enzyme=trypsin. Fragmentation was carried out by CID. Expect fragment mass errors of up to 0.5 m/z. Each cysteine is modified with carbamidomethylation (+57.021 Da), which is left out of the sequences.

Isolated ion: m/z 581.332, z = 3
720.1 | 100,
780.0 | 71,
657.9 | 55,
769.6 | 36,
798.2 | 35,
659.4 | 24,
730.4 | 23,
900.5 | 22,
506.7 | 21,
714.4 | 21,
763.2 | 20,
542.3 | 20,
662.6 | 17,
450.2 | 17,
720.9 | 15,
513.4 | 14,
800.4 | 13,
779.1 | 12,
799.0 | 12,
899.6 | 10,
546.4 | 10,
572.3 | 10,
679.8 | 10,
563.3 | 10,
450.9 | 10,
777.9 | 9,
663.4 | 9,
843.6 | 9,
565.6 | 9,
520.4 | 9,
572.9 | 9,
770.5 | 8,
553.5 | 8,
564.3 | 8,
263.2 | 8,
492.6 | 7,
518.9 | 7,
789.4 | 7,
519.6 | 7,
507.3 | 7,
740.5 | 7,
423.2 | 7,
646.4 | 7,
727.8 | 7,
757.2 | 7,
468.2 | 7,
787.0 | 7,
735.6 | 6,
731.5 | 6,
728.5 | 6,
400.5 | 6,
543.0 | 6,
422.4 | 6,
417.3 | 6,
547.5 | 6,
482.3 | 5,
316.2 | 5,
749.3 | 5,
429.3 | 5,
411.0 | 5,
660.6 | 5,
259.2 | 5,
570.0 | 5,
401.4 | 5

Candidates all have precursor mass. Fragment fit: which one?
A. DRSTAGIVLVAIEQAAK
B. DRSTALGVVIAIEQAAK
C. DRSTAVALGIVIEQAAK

DRSTALGVVIAIEQAAK, labeled B. Matched fragment ions of the b and y series: 13 for A, 17 for B and 10 for C.

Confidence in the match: 99%
What each peak is: 798.2 (b16^2), 659.4 (y6), 730.4 (y7), 763.2 (b15^2), 542.3 (b11^2), 450.2 (b9^2), 800.4 (b8), 899.6 (b9), 546.4 (y5), 843.6 (y8), 731.5 (y7 13C), 422.4 (y8^2), 417.3 (y4), 660.6 (y6 13C)